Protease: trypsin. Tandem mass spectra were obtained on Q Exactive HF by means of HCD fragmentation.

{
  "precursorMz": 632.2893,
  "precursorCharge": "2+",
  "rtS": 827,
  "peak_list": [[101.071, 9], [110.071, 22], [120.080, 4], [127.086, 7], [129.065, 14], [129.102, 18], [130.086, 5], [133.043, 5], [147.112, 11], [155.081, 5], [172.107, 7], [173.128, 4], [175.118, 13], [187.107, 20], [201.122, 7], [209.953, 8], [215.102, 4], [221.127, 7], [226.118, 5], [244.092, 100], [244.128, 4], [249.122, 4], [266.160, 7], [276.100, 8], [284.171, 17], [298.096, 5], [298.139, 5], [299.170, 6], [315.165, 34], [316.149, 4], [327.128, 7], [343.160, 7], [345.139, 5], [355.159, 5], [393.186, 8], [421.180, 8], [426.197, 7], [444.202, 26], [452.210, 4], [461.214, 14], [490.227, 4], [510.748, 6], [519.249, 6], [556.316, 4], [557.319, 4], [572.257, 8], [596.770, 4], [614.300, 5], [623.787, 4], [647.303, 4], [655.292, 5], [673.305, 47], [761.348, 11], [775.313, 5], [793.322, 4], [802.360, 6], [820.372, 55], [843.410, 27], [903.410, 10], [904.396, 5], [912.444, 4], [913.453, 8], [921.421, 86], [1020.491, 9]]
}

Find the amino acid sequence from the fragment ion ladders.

The precursor appears at m/z 632.2893 with charge 2+; its neutral mass is 1262.564 Da.

y series from the C-terminal end, starting value H2O + H+ (19.018):
y1 147.112: +128.094 = K
y2 284.171: +137.059 = H
y4 572.257: +288.086 = a gap that fits C(+57.02) + Q (order open)
y5 673.305: +101.048 = T
y7 921.421: +248.116 = a gap that fits F + T (order open)
y8 1020.491: +99.070 = V
Step from the final y ion to the whole peptide (MH+): 243.08 = a gap that fits D + Q, or E + N (order open)

b series | from N-terminus | start H+ (1.007):
b 129.065: +128.058 = a gap that fits Q, or A + G (order open)
b 244.092: +115.027 = D
b 343.160: +99.068 = V
b 444.202: +101.042 = T
b 820.372: +376.170 = a gap that this step does not resolve
Interval from the last b ion to the full peptide (MH+ less H2O): 425.19 = a gap that this step does not resolve

Given the precursor mass, the b ion at 444.202 and the y ion at 673.305 break bonds that are 147.07 apart: F
Given the precursor mass, the b ion at 820.372 and the y ion at 572.257 break bonds that are 128.05 apart: Q
Given the precursor mass, the b ion at 820.372 and the y ion at 284.171 break bonds that are 160.04 apart: C(+57.02)

What the steps support is (128.058 Da)DVTFTQC[Carbamidomethyl]HK; they leave the rest open.

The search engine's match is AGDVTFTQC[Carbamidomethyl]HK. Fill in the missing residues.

128.058 Da is AG, whose residues add up to 128.059.
The peptide's calculated mass is 1262.571 Da.

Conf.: 0.99
Explained peaks: 244.09: b3 | 921.42: y7 | 820.37: b8 | 673.31: y5 | 315.17: a4 | 444.20: b5 | 110.07: imm. H | 187.11: int. DV-CO | 129.10: y1-H2O | 284.17: y2 | 129.07: b2 | 461.21: y7++ | 147.11: y1 | 903.41: y7-H2O | 1020.49: y8 | 101.07: a2 | 572.26: y4 | 343.16: b4 | 426.20: b5-H2O | 201.12: int. VT | 221.13: int. TF-CO | 266.16: y2-H2O | 510.75: y8++ | 133.04: imm. C(cam) | 904.40: y7-NH3 | 130.09: y1-NH3 | 298.10: int. C[Carbamidomethyl]H | 655.29: y5-H2O | 298.14: int. DVT-H2O | 316.15: int. DVT | 452.21: y7-H2O++ | 249.12: int. TF | 215.10: int. DV | 120.08: imm. F | 596.77: y10++ | 173.13: int. VT-CO